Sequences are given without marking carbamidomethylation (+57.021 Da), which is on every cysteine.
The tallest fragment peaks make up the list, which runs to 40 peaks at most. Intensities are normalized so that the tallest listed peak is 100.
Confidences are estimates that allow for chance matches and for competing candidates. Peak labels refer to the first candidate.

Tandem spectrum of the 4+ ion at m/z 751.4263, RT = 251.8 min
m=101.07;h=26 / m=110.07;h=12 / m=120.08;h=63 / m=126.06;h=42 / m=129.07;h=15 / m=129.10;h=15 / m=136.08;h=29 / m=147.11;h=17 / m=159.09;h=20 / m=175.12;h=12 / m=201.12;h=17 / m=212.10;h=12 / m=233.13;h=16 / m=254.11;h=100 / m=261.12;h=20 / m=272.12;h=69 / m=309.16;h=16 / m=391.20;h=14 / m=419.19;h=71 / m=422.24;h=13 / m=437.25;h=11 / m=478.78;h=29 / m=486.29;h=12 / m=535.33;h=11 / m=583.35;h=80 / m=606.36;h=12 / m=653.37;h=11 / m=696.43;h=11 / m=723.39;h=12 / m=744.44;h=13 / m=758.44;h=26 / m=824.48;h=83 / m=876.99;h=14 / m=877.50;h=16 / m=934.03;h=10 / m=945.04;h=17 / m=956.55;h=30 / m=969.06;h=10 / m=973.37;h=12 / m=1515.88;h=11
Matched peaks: 101.07 imm. Q, 120.08 imm. F, 129.10 y(1)-H2O, 136.08 imm. Y, 147.11 y(1), 212.10 PN internal, 233.13 PY-CO internal, 254.11 b(2)-H2O, 261.12 PY internal, 272.12 b(2), 309.16 PPN internal, 391.20 a(3), 419.19 b(3), 422.24 LPPN internal, 478.78 y(8) 2+, 486.29 y(4), 535.33 PPNLL internal, 583.35 y(5), 606.36 PPNLLA internal, 696.43 y(6), 824.48 y(22) 3+, 876.99 y(15) 2+, 956.55 y(8), 969.06 y(17) 2+
Possible sequences:
* (ac)-TQFLPPNLLALFAPRDPIPYLPPLEK, probability 90%
Precursor mass error: +2.7 ppm | Share of listed intensity explained: 75% | Backbone bonds with an ion: 10 of 25

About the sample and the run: Sample: Homo sapiens. Conditions of this sample: material: cells; extract: HLA class I bound peptides (immunoprecipitation); fraction: SCX fraction 3. Fragmentation by HCD.